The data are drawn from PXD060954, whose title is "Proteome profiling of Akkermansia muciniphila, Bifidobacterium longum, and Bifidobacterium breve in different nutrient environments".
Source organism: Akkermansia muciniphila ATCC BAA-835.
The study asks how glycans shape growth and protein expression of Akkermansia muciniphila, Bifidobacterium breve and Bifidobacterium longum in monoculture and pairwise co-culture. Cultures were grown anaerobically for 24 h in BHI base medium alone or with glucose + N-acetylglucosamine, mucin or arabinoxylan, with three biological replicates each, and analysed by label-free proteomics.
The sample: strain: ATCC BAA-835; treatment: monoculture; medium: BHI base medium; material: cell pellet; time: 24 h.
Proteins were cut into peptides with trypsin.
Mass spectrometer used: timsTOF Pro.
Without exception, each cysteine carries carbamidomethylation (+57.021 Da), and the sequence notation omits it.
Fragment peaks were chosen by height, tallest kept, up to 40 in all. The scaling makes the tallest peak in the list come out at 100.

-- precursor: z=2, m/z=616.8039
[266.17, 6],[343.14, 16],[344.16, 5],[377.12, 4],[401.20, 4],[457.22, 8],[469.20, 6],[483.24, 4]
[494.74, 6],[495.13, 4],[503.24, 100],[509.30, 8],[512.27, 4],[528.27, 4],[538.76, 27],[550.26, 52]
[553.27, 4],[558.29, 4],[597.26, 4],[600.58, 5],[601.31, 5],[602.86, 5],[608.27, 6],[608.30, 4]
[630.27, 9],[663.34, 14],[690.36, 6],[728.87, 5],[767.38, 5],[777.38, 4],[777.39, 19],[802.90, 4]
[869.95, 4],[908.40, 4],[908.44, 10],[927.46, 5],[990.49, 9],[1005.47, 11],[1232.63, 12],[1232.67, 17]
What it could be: {"GVAPMNIPYDR": 0.99}
Mods: none; Molecular formula: C54H85N15O16S; Calculated mass: 1231.6019 Da; Precursor mass error: -7.0 ppm; Share of listed intensity explained: 60%; Bonds covered: 6 of 10; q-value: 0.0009; Protein match: YcxB-like protein domain-containing protein (Amuc_2047, B2UP86); Taxon: Akkermansia muciniphila; Order not fixed by the main ion series: G1-V2, P8-R11
Marked peaks: internal PMN (343.14), y8-17^2+ (494.74), y8^2+ (503.24), y9^2+ (538.76), y4 (550.26), precursor-17^2+ (608.30), y5 (663.34), y6 (777.39), y7 (908.44), y8 (1005.47)